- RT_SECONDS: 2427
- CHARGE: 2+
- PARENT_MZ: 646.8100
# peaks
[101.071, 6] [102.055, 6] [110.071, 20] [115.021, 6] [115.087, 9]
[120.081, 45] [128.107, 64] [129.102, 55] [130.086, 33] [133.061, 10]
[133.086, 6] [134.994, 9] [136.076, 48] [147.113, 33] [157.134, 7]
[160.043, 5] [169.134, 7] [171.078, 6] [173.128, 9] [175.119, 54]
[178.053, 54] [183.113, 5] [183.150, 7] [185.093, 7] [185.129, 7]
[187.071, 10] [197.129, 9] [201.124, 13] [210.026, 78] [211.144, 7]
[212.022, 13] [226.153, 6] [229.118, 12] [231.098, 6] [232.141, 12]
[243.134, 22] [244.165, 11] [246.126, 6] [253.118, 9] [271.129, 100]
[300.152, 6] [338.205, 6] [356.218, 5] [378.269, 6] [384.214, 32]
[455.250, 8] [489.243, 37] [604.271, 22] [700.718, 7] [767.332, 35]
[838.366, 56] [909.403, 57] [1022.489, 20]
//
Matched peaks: 271.13 b2, 128.11 a1, 909.40 y8, 838.37 y7, 175.12 y1, 136.08 imm(Y), 489.24 y4, 767.33 y6, 384.21 b3, 604.27 y5, 243.13 a2, 1022.49 y9, 201.12 int(DL-CO), 232.14 y2, 229.12 int(DL), 187.07 int(EG), 253.12 b2-H2O, 455.25 b4, 157.13 int(LA-CO), 185.13 int(LA), 102.06 imm(E), 101.07 imm(Q), 356.22 a3
Peptide call: [Acetyl]-LDLAAYDQEGR
Reliability: confident, 99%
Modifications: acetylation on the N-terminus | Chemical formula: C55H85N15O21 | Theoretical neutral mass: 1291.6044 Da | Intensity explained: 57% | Protein: Nuclear pore membrane glycoprotein 210 (NUP210, Q8TEM1) | Taxon: Homo sapiens | Residues the ladder does not order: L1-D2, Q8-E9

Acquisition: Taxon: Homo sapiens. The protease here was trypsin. The method of fragmentation was HCD.